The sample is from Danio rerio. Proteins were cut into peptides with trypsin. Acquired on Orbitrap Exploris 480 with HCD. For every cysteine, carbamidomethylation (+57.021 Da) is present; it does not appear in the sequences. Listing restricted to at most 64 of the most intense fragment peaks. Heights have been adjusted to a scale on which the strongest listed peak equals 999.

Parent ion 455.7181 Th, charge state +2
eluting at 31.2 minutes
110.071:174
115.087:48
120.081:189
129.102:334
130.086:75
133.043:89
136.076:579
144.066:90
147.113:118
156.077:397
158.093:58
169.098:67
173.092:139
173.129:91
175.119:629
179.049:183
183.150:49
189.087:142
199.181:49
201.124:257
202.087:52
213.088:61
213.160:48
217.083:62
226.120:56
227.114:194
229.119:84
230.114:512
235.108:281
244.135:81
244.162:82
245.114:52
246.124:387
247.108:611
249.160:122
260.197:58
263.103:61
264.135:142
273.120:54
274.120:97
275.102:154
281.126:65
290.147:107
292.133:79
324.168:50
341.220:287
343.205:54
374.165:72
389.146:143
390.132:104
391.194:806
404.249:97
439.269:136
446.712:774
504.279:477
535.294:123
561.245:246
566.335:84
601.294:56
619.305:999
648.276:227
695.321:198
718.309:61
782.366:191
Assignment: QYDITDR
Assignment confidence: very high
PTMs: none; Formula: C38H59N11O15; Theoretical neutral mass: 909.4192 Da; Precursor error: +2.7 ppm; Share of listed intensity explained: 49%; Bonds covered: 6 of 6; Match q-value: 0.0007; Protein match: Methanethiol oxidase (selenbp1, Q6PHD9); Position in protein: 335-341; Taxon: Danio rerio
Annotation: [(619.305, "y5"), (391.194, "y3"), (446.712, "precursor-H2O^2"), (175.119, "y1"), (136.076, "imm(Y)"), (504.279, "y4"), (201.124, "int. DI-CO"), (782.366, "y6"), (275.102, "b2-NH3"), (389.146, "b3-H2O"), (189.087, "int. TD-CO"), (264.135, "a2"), (290.147, "y2"), (390.132, "b3-NH3"), (274.120, "b2-H2O"), (229.119, "int. DI"), (292.133, "b2"), (374.165, "y3-NH3"), (217.083, "int. TD"), (718.309, "b6-H2O"), (158.093, "y1-NH3"), (601.294, "y5-H2O"), (273.120, "y2-NH3")]